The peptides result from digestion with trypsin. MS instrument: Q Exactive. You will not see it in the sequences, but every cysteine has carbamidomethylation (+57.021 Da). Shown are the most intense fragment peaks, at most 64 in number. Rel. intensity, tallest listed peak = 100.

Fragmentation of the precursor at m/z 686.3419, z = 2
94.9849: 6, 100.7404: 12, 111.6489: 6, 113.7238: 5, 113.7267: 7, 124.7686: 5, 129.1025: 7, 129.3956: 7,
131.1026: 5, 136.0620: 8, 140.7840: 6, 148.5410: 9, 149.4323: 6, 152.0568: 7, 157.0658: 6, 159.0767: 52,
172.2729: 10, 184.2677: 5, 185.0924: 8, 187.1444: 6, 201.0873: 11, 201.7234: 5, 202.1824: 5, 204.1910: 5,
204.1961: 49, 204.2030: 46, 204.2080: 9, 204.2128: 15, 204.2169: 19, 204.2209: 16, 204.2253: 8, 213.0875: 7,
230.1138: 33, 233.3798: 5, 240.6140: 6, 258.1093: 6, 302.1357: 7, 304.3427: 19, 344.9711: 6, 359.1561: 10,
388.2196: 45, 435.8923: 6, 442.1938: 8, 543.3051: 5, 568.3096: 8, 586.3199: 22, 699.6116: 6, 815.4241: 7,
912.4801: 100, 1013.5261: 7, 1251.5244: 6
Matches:
#1 TGAETPGATPTPGSK | near certain
Modified residues: none | Cleavages seen: 7 of 14 | Measured neutral mass: 1370.669 Da | Order taken from the database: T1-G2, G7-T9, P10-T11, P12-K15
Peak assignments: 388.2196 (y4); 586.3199 (y6); 815.4241 (y9); 912.4801 (y10); 1013.5261 (y11); 159.0767 (b2); 230.1138 (b3); 359.1561 (b4); 129.1025 (y1-H2O); 568.3096 (y6-H2O); 442.1938 (b5-H2O); 201.0873 (int. AE); 258.1093 (int. GAE); 302.1357 (int. AET)